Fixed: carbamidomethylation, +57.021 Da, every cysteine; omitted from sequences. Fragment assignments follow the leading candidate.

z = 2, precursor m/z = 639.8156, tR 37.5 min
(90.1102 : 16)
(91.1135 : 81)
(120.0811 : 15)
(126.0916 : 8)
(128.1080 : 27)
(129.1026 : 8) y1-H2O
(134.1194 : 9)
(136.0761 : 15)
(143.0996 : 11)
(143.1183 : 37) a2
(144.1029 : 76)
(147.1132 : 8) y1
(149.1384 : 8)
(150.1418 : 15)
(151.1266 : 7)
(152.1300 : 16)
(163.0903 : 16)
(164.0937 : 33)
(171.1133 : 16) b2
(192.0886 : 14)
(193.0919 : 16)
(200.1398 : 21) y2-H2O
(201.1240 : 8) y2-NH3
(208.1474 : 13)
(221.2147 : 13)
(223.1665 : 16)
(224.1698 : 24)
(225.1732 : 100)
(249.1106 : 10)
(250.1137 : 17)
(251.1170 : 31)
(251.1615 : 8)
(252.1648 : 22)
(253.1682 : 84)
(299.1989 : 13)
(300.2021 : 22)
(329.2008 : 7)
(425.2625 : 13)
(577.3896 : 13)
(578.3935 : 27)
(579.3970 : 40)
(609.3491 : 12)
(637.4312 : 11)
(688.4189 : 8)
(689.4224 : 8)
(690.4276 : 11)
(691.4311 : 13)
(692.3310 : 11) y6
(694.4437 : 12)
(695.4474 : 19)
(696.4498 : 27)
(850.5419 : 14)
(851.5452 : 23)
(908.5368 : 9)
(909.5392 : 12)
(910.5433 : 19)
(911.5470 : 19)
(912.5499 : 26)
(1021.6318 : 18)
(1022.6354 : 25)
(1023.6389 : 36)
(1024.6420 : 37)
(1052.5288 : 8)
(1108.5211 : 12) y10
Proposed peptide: AVTDTVDIMDAK
Estimated confidence: 0.90
Chemical formula: C53H91N13O21S; Theoretical neutral mass: 1277.6173 Da; Precursor mass error: -0.5 ppm; Share of listed intensity explained: 9%; Measured neutral mass: 1277.617 Da

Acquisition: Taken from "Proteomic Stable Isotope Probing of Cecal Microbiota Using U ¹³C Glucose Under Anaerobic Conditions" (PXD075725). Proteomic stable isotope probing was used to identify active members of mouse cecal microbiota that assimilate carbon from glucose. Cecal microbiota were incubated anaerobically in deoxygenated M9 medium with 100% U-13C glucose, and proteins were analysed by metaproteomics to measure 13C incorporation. Protease used: trypsin. Setup: Orbitrap Fusion Lumos, HCD.